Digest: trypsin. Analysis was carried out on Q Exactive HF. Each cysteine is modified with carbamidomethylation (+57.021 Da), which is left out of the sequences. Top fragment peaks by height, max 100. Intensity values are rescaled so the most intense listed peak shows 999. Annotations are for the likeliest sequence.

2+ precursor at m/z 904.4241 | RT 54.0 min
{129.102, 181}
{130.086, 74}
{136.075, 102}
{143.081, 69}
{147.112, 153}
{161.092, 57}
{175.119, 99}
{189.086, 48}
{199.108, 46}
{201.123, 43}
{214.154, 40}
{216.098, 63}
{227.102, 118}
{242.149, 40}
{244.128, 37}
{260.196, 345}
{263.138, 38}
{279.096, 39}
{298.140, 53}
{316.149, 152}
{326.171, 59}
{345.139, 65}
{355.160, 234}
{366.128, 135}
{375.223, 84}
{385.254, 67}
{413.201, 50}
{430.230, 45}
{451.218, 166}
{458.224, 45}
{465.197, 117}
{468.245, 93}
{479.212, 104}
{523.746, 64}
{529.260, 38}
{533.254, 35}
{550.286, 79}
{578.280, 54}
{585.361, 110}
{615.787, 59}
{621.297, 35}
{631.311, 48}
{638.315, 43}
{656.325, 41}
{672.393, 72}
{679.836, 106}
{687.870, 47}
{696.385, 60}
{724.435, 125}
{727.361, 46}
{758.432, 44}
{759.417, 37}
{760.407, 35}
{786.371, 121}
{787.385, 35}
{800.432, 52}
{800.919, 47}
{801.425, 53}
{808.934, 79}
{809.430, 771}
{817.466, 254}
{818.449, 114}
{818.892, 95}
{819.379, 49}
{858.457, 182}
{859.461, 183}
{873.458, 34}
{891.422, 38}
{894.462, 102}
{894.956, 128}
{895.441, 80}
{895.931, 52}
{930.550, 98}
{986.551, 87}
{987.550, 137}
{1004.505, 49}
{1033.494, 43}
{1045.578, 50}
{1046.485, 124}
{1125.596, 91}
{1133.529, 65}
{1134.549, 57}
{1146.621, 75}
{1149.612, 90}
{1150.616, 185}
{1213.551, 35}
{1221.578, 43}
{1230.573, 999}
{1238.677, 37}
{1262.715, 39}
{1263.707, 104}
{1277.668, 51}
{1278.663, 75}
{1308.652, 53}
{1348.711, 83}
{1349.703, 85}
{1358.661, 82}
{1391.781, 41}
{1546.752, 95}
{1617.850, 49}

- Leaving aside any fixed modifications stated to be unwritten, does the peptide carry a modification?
  No.

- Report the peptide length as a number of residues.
  Length: 16 residues.

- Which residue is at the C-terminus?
  Arginine (R)

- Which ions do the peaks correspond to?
    1230.573 y11
  451.218 a4
  316.149 b3
  366.128 int(SDY)
  1046.485 y9
  786.371 y7
  465.197 int(SDYV)
  479.212 b4
  136.075 Imm-Y
  175.119 y1
  550.286 a5
  523.746 y9++
  615.787 y11++
  578.280 b5
  298.140 b3-H2O
  201.123 b2
  1213.551 y11-NH3

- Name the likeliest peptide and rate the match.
  * LSDYVPSPYPNEEAAR, probability 0.90
Likely co-fragmented peptide: STPEQLYKGESPLDLK (2+), giving y1 147.112, b2 189.086, y2 260.196, y3 375.223, y5 585.361, b6 656.325, y6 672.393, y8 858.457, y9 986.551, b9 1004.505, y10 1149.612